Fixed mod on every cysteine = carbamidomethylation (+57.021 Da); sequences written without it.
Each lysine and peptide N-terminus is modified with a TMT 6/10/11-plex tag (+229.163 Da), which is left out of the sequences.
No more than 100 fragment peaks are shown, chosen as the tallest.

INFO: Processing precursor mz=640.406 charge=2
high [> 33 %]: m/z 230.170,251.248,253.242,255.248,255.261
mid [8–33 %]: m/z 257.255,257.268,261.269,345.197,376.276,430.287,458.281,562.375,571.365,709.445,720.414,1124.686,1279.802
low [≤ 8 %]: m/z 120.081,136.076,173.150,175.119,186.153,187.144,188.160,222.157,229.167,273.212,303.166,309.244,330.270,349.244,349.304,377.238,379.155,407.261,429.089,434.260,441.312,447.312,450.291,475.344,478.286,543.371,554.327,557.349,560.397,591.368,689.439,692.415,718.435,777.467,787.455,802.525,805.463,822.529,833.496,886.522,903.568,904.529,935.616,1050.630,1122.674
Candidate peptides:
* DIIFSVK	98%
Mods: only the fixed ones; Theoretical neutral mass: 1278.7953 Da; Matched intensity: 33%; Bonds covered: 6 of 6; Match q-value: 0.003
Fragment assignments:
376.276 → y1
475.344 → y2
562.375 → y3
709.445 → y4
822.529 → y5
935.616 → y6
345.197 → b1
458.281 → b2
571.365 → b3
718.435 → b4
805.463 → b5
904.529 → b6
692.415 → y4-NH3
787.455 → b5-H2O
886.522 → b6-H2O
430.287 → a2
543.371 → a3
777.467 → a5
1279.802 → prec
120.081 → imm. F
230.170 → whole tag

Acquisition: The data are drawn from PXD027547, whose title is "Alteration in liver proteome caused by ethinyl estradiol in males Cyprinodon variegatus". Taxon: Cyprinodon variegatus. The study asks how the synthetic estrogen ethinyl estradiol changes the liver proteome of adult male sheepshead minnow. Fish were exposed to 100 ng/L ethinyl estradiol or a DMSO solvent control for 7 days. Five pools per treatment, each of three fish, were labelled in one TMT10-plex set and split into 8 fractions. Conditions of this sample: run type: fraction series; material: liver; sex: male; TMT mix: 5 ethinyl estradiol 100 ng/L pools and 5 solvent control (DMSO) pools; time: 7 days exposure. The peptides result from digestion with trypsin. What were the spectra measured on? LTQ Orbitrap Elite.